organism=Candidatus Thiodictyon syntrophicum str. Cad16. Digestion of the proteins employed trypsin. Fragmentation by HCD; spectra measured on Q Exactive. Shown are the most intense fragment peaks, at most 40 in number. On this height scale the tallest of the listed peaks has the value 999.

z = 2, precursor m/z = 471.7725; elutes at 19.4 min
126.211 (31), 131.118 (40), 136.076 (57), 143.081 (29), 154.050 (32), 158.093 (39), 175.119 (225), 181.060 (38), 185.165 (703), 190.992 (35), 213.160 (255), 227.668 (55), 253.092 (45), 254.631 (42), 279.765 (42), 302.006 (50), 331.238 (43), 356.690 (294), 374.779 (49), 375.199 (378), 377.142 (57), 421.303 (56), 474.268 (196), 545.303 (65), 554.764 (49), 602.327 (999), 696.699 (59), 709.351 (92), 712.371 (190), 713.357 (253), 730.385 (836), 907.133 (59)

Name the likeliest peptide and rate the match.
VLQGAVAER
Probability: 0.99
Could also be: n/a

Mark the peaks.
175.12 y1 | 375.20 y3 | 474.27 y4 | 545.30 y5 | 602.33 y6 | 730.39 y7 | 213.16 b2 | 158.09 y1-NH3 | 712.37 y7-H2O | 713.36 y7-NH3 | 356.69 y7-H2O^2+ | 185.17 a2